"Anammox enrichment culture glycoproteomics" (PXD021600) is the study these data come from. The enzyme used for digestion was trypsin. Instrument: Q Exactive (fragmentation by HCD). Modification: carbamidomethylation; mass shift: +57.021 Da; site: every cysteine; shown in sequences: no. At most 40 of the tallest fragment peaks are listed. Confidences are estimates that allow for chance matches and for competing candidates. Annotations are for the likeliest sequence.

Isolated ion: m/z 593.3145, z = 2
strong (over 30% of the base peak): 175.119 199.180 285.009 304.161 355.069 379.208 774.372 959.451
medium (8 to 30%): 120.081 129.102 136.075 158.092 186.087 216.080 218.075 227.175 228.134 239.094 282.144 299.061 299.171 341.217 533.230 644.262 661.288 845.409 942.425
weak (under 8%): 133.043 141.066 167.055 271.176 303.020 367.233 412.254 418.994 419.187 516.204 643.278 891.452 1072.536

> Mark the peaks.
{"y1 +R": 175.12, "y2 +E": 304.16, "y3 +D": 419.19, "y4 +N": 533.23, "y5 +Q": 661.29, "y6 +L": 774.37, "y7 +A": 845.41, "y8 +N": 959.45, "y9 +I": 1072.54, "b2 +II": 227.18, "b3 +N": 341.22, "b4 +A": 412.25, "y1-NH3": 158.09, "y4-NH3": 516.20, "y5-H2O": 643.28, "y5-NH3": 644.26, "y8-NH3": 942.43, "a2": 199.18, "internal NA": 186.09, "internal IN": 228.13, "internal INA": 299.17}

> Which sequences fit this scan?
IINALQNDER
Reliability: 0.99

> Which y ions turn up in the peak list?
y1, y2, y3, y4, y5, y6, y7, y8 and y9.